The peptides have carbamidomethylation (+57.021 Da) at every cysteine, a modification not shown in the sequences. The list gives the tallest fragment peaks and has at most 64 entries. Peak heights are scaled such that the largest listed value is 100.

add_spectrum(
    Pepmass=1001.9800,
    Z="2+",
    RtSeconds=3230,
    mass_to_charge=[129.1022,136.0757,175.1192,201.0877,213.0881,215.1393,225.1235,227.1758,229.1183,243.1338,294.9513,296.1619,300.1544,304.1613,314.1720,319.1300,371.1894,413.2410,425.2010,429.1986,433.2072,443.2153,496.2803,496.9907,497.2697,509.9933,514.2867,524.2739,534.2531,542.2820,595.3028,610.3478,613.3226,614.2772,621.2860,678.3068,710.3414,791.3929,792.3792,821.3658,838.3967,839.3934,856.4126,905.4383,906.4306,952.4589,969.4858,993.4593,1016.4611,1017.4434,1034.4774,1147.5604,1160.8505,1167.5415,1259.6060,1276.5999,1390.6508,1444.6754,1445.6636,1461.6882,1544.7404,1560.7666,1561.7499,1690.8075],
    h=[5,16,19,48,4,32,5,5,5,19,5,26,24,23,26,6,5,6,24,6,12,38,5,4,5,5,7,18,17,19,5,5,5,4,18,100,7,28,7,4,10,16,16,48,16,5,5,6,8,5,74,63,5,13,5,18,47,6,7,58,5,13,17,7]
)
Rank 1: EIAEVANEIENLGSTEER
Estimated confidence: 99%
Other contenders: none close
Calculated mass: 2001.9491 Da; Protein: Cytohesin-1 (CYTH1, Q15438); Position in protein: 40-57; Organism: Homo sapiens; Residues the ladder does not order: E1-I2
Fragment annotation:
ion	m/z
y1	175.1192
y2	304.1613
y3	433.2072
y4	534.2531
y5	621.2860
y6	678.3068
y7	791.3929
y8	905.4383
y9	1034.4774
y10	1147.5604
y11	1276.5999
y12	1390.6508
y13	1461.6882
y14	1560.7666
b2	243.1338
b3	314.1720
b4	443.2153
b5	542.2820
b6	613.3226
b8	856.4126
b9	969.4858
y9-H2O	1016.4611
y9-NH3	1017.4434
y13-NH3	1444.6754
b2-H2O	225.1235
b3-H2O	296.1619
b4-H2O	425.2010
b5-H2O	524.2739
b6-H2O	595.3028
b7-NH3	710.3414
b8-H2O	838.3967
b9-NH3	952.4589
a2	215.1393
a5	514.2867
precursor-NH3 2+	993.4593
internal-AE	201.0877
internal-EV	229.1183
internal-AEV	300.1544
internal-IAEV	413.2410

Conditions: The biological material was derived from Homo sapiens. Fragmentation used: HCD.